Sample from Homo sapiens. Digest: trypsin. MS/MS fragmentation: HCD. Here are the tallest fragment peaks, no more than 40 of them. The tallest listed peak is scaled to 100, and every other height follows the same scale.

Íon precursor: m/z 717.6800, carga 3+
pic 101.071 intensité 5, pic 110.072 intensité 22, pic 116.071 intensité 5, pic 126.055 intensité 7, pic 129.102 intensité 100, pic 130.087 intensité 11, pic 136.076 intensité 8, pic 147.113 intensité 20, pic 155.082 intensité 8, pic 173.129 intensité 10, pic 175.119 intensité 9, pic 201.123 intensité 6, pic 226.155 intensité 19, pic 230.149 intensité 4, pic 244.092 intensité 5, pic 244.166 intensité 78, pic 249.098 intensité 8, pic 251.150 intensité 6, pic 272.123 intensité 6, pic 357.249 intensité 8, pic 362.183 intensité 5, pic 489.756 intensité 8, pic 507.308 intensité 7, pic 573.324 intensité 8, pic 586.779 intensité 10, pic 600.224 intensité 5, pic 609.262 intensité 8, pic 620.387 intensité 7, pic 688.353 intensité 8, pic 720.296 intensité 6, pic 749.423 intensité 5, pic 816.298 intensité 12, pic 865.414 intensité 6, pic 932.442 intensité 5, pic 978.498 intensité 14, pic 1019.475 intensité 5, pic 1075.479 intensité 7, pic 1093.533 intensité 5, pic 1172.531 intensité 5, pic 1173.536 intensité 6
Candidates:
#1 IKQHLENDPGSN(deam)EDTDIPK - 50%
#2 IKQHLENDPGSNEDTDIPK via the M+1 peak - 45%
Peak annotations, taking the likeliest candidate: y1 (147.113), y2 (244.166), y3 (357.249), y5 (573.324), y6 (688.353), y11 (1173.536), y18 2+ (1019.475), b4 (507.308), b5 (620.387), b6 (749.423), b8 (978.498), b8 2+ (489.756), y1-H2O (129.102), y1-NH3 (130.087), y2-H2O (226.155), internal-PG (155.082), internal-EN (244.092), internal-HL (251.150), immonium Q (101.071), immonium H (110.072)